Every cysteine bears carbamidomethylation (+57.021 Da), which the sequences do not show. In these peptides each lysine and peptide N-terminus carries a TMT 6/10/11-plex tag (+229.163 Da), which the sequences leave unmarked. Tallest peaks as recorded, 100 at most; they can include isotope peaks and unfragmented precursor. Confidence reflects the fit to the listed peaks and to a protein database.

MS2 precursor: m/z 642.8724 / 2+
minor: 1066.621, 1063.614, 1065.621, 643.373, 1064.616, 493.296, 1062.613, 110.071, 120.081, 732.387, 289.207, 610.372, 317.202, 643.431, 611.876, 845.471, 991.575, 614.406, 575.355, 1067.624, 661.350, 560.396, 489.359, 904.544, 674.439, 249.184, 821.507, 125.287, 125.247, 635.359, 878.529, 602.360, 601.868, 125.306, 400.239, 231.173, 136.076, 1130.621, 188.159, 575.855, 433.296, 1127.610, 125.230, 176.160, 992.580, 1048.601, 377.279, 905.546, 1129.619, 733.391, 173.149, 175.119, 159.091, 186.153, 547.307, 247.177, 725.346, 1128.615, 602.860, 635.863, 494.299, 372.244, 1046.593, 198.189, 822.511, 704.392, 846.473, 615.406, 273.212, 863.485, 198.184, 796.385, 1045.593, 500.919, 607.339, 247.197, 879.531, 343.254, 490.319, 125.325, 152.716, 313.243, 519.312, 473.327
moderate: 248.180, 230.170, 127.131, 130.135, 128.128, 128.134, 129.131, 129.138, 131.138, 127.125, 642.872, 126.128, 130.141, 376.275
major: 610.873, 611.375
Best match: SM[+15.9949]FNALK
ID confidence: fairly confident, 90%
Chemical formula: C52[13C]8H99N11[15N]2O15S
Monoisotopic mass: 1283.7313 Da
Mass error: -0.8 ppm
Matched intensity: 69%
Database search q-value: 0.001
Species: Gadus morhua
Measured neutral mass: 1283.730 Da
Interpreted peaks: precursor-CH4SO²⁺ = 610.873, precursor-CH4SO²⁺+i = 611.375, intact tag = 230.170, tag reporter = 127.131, tag reporter = 130.135, tag reporter = 128.128, tag reporter = 128.134, tag reporter = 129.131, tag reporter = 129.138, tag reporter = 131.138, tag reporter = 127.125, precursor²⁺ = 642.872, tag reporter = 126.128, tag reporter = 130.141, y1 = 376.275, precursor²⁺+i = 643.373, imm(F) = 120.081, b5-CH4SO = 732.387, a1 = 289.207, b1 = 317.202, precursor-CH4SO²⁺+2i = 611.876, b6-CH4SO = 845.471, b4-CH4SO = 661.350, y3 = 560.396, y2 = 489.359, y6-CH4SO = 904.544, y4 = 674.439, y5 = 821.507, b2-CH4SO = 400.239, intact tag+i = 231.173, y1+i = 377.279, y6-CH4SO+i = 905.546, b5-CH4SO+i = 733.391, b3-CH4SO = 547.307, b4 = 725.346, y5+i = 822.511, b6-CH4SO+i = 846.473, b5 = 796.385

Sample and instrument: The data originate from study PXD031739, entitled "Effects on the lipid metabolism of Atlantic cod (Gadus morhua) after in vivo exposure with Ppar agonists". The origin of the sample is Gadus morhua. Conditions of this sample: material: liver. Protease used: trypsin. Tandem mass spectra were obtained on Q Exactive by means of HCD fragmentation.